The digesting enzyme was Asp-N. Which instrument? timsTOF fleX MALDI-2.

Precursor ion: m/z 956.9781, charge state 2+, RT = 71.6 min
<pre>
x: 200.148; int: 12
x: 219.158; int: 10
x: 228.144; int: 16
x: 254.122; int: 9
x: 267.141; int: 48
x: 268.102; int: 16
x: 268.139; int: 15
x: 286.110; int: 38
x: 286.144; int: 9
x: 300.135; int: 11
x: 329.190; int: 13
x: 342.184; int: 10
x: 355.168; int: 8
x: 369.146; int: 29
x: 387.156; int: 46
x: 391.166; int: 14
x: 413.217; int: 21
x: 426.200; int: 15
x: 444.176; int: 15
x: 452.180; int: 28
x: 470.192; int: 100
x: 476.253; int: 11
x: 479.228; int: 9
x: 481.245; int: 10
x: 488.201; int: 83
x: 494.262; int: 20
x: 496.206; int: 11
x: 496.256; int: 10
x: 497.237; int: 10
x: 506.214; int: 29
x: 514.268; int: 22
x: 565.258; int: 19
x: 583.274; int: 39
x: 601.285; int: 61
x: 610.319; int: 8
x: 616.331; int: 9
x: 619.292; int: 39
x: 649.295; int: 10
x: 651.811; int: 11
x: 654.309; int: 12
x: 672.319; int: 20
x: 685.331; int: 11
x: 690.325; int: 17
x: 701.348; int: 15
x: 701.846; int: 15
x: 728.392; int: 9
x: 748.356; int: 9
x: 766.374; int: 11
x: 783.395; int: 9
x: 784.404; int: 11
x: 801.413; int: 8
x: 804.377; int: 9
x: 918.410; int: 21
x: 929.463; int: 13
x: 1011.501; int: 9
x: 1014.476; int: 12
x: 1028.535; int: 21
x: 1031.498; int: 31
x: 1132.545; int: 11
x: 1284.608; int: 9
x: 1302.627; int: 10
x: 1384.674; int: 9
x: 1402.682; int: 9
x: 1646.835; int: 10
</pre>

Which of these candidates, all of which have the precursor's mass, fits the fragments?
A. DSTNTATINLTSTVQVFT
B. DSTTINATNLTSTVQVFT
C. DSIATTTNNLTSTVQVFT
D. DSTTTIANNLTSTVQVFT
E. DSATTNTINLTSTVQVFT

D, peptide DSTTTIANNLTSTVQVFT. Matched b and y ions: 6 for A, 6 for B, 7 for C, 9 for D and 6 for E.

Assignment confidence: secure, 99%
Peak labels: {"b5-H2O+": 488.201, "b6-H2O+": 601.285, "b4-H2O+": 387.156, "b6+": 619.292, "b10+": 1031.498, "b5+": 506.214, "b9+": 918.410, "y4+": 494.262, "b7-H2O+": 672.319, "b7+": 690.325, "b10-NH3+": 1014.476, "b11+": 1132.545, "y4-H2O+": 476.253, "b13-H2O+": 1302.627, "b16+": 1646.835, "b14-NH3+": 1402.682, "b8+": 804.377}